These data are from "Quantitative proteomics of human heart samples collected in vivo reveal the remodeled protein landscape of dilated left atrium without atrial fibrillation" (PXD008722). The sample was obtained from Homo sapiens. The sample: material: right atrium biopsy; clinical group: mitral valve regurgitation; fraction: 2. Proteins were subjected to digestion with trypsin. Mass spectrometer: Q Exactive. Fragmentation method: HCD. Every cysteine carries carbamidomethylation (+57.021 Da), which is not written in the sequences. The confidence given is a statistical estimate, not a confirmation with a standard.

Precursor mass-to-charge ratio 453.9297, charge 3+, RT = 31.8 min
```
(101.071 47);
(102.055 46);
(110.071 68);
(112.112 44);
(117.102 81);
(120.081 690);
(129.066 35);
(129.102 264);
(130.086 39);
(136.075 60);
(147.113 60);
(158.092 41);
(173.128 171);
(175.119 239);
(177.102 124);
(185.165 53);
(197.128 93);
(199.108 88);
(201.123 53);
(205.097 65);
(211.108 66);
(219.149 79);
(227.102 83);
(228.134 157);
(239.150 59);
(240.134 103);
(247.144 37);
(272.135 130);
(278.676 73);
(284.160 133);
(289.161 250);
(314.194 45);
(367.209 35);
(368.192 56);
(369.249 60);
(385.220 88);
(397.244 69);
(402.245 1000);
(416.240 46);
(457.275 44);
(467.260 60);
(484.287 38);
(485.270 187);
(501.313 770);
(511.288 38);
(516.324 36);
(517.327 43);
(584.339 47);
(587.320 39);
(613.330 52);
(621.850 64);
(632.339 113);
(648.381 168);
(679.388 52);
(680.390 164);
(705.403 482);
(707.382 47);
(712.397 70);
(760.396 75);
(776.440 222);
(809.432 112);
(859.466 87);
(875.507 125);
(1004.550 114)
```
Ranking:
1. VQKEVAGFVLNR - 0.99
PTMs: none
Chemical formula: C61H102N18O17
Backbone bonds with an ion: 10 of 11
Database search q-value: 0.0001
Protein: Lambda-crystallin homolog (CRYL1, Q9Y2S2)
Taxon: Homo sapiens
Observed mass: 1358.767 Da
Stretches of unproven order: V1-Q2
Assigned peaks:
```
(101.071 47) "immonium Q";
(102.055 46) "immonium E";
(110.071 68) "unknown";
(112.112 44) "unknown";
(117.102 81) "unknown";
(120.081 690) "immonium F";
(129.066 35) "int. AG";
(129.102 264) "unknown";
(130.086 39) "unknown";
(136.075 60) "unknown";
(147.113 60) "unknown";
(158.092 41) "y1-NH3";
(173.128 171) "unknown";
(175.119 239) "y1";
(177.102 124) "int. GF-CO";
(185.165 53) "unknown";
(197.128 93) "unknown";
(199.108 88) "unknown";
(201.123 53) "unknown";
(205.097 65) "int. GF";
(211.108 66) "b2-NH3";
(219.149 79) "int. FV-CO";
(227.102 83) "unknown";
(228.134 157) "b2";
(239.150 59) "unknown";
(240.134 103) "unknown";
(247.144 37) "int. FV";
(272.135 130) "y2-NH3";
(278.676 73) "unknown";
(284.160 133) "b5-NH3++";
(289.161 250) "y2";
(314.194 45) "unknown";
(367.209 35) "unknown";
(368.192 56) "unknown";
(369.249 60) "unknown";
(385.220 88) "y3-NH3";
(397.244 69) "unknown";
(402.245 1000) "y3";
(416.240 46) "unknown";
(457.275 44) "a4";
(467.260 60) "b4-H2O";
(484.287 38) "y4-NH3";
(485.270 187) "b4";
(501.313 770) "y4";
(511.288 38) "unknown";
(516.324 36) "unknown";
(517.327 43) "unknown";
(584.339 47) "b5";
(587.320 39) "unknown";
(613.330 52) "unknown";
(621.850 64) "y11-H2O++";
(632.339 113) "unknown";
(648.381 168) "y5";
(679.388 52) "unknown";
(680.390 164) "p++";
(705.403 482) "y6";
(707.382 47) "unknown";
(712.397 70) "b7";
(760.396 75) "unknown";
(776.440 222) "y7";
(809.432 112) "unknown";
(859.466 87) "b8";
(875.507 125) "y8";
(1004.550 114) "y9"
```